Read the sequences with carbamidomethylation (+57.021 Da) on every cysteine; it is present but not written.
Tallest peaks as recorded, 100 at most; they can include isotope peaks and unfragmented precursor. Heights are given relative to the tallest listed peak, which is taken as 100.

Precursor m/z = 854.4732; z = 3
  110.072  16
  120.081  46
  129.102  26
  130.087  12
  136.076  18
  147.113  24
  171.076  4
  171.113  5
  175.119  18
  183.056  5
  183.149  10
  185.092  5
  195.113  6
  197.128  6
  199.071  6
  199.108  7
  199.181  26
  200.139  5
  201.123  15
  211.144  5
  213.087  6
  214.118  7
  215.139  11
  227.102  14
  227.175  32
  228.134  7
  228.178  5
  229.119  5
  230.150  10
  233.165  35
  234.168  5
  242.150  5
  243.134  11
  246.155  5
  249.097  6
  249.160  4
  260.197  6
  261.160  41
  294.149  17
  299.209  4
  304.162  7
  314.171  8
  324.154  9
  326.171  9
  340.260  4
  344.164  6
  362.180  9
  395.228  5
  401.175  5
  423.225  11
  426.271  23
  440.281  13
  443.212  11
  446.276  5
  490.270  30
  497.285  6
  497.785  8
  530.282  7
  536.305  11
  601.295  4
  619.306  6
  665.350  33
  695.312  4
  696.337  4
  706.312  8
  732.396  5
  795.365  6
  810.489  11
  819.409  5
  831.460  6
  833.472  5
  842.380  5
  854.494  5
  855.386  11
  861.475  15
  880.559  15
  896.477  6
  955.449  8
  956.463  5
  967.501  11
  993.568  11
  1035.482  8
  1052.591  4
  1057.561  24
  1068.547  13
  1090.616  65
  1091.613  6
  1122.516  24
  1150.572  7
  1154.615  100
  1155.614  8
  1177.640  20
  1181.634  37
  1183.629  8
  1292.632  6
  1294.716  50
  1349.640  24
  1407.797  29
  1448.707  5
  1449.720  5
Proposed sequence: ILLFAAQASHELIPPEVLEPVM[Oxidation]K, secure, 99%
Modified residues: oxidation on M22 | Molecular formula: C119H193N27O33S | Monoisotopic mass: 2560.3975 Da | Intensity explained: 53% | Backbone bonds with an ion: 12 of 22 | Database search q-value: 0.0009 | Order taken from the database: F4-H10, P15-E16, L18-E19, P20-V21
Ion assignments: 110.072 (immonium H), 120.081 (immonium F), 129.102 (y1-H2O), 130.087 (y1-NH3), 147.113 (y1), 199.181 (a2), 227.175 (b2), 228.178 (b2 M+1), 230.150 (y2-CH4SO), 294.149 (y2), 324.154 (internal PPE), 326.171 (internal PEV), 340.260 (b3), 344.164 (internal PVM[Oxidation]), 423.225 (internal PPEV), 426.271 (y4-CH4SO), 490.270 (y4), 536.305 (internal PPEVL), 665.350 (internal PPEVLE), 732.396 (y6), 810.489 (b8-H2O), 831.460 (y7), 993.568 (y9-CH4SO), 1052.591 (b10), 1057.561 (y9), 1090.616 (y10-CH4SO), 1091.613 (y10-CH4SO M+1), 1154.615 (y10), 1155.614 (y10 M+1), 1181.634 (b11), 1294.716 (b12), 1407.797 (b13)

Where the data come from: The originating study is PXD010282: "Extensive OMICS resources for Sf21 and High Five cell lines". The study covers Spodoptera frugiperda and Trichoplusia ni. Recorded for this sample: strain: Sf21; material: cells; extract: tryptic peptides, high pH reversed-phase prefractionated; method: MaxQuant Andromeda peak list, HCD FTMS. The protease used was trypsin. Where isotope peaks gave a fragment's charge, it was converted to its singly charged m/z.